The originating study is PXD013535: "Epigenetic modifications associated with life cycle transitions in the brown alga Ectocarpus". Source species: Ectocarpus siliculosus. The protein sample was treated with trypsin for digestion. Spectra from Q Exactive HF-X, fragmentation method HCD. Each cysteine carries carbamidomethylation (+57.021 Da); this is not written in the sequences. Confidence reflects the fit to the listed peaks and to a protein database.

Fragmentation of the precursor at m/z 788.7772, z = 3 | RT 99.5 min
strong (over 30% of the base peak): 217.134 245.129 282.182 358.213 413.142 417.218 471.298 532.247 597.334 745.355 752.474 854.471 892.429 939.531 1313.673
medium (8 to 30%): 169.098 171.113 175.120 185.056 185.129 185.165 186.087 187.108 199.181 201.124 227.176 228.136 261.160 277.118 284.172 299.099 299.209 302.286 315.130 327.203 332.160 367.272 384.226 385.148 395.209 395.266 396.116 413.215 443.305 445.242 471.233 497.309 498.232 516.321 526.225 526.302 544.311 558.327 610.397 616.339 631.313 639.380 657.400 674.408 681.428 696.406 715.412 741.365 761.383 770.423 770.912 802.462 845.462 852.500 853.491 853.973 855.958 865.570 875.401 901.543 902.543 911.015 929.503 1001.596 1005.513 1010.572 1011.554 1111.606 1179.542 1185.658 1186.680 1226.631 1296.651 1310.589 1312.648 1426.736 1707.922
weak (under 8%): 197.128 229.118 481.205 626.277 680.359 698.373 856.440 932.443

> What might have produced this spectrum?
VSPFLIPALISN[Deamidated]TASGVVAIEHK
Reliability: confident

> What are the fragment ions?
| m/z | ion |
|---|---|
| 169.098 | b2-H2O |
| 187.108 | b2 |
| 282.182 | int IPA |
| 284.172 | y2 |
| 327.203 | int GVVA |
| 332.160 | int SPF |
| 358.213 | int PFL |
| 395.209 | y3-H2O |
| 395.266 | int LIPA |
| 413.215 | y3 |
| 471.298 | int PFLI |
| 516.321 | a5 |
| 526.302 | y4 |
| 544.311 | b5 |
| 597.334 | y5 |
| 639.380 | b6-H2O |
| 657.400 | b6 |
| 696.406 | y6 |
| 770.423 | y15²⁺ |
| 845.462 | y17-H2O²⁺ |
| 852.500 | y8 |
| 854.471 | y17²⁺ |
| 911.015 | y18²⁺ |
| 939.531 | y9 |
| 1010.572 | y10 |
| 1111.606 | y11 |
| 1226.631 | y12 |
| 1296.651 | y13-NH3 |
| 1313.673 | y13 |
| 1426.736 | y14 |
| 1707.922 | y17 |

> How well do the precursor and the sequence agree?
Using the theoretical m/z of 788.7773, one obtains an error of -0.1 ppm.

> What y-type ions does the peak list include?
y2, y3, y4, y5, y6, y8, y9, y10, y11, y12, y13, y14, y15, y17 and y18.